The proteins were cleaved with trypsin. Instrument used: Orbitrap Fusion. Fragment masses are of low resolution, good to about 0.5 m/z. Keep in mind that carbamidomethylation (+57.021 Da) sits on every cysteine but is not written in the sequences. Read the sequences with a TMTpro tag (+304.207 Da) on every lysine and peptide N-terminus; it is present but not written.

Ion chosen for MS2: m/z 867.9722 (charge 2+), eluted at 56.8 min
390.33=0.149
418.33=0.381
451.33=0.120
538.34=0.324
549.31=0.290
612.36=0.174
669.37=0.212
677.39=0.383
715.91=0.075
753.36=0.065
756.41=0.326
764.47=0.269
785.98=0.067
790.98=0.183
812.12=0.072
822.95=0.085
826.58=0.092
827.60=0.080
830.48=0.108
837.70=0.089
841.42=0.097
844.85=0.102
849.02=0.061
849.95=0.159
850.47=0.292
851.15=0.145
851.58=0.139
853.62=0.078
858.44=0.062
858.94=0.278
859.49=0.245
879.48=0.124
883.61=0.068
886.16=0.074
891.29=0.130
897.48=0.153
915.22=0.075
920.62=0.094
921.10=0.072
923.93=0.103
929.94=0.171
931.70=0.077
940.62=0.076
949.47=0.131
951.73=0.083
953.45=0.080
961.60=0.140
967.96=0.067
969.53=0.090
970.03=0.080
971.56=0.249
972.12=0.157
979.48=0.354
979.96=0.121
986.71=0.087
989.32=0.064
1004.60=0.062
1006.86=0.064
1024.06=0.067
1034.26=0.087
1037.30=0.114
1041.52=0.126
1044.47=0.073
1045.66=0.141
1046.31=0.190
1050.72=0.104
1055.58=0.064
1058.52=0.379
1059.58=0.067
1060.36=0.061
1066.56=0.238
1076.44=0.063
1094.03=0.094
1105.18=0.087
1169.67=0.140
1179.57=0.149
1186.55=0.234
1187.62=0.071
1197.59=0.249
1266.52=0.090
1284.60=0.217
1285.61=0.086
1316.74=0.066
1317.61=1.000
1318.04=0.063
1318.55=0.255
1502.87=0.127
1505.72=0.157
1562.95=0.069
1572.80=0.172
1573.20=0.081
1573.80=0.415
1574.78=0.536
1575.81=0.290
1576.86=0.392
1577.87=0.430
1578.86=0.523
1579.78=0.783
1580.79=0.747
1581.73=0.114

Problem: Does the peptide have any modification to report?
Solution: No modification to report.

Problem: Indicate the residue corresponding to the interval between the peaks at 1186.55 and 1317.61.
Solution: The two peaks differ by 131.06; this matches methionine (M), residue mass 131.04.

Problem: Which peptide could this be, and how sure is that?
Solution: IMQSSQSMSK
Estimated confidence: very strong
Lower-ranked matches: none found

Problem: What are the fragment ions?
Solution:
m/z 451.33: y1
m/z 538.34: y2
m/z 669.37: y3
m/z 756.41: y4
m/z 971.56: y6
m/z 1058.52: y7
m/z 1186.55: y8
m/z 1317.61: y9
m/z 418.33: b1
m/z 549.31: b2
m/z 677.39: b3
m/z 764.47: b4
m/z 979.48: b6
m/z 1066.56: b7
m/z 1197.59: b8
m/z 1284.60: b9
m/z 953.45: y6-H2O
m/z 1041.52: y7-NH3
m/z 1179.57: b8-H2O
m/z 1266.52: b9-H2O
m/z 390.33: a1
m/z 858.94: p-H2O 2+
m/z 1059.58: y7 isotope
m/z 1187.62: y8 isotope
m/z 1285.61: b9 isotope

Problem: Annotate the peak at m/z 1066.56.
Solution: At m/z 1066.56: b7, corresponding to the first 7 residues (IMQSSQS), charge 1+.

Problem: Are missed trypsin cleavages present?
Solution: There are none.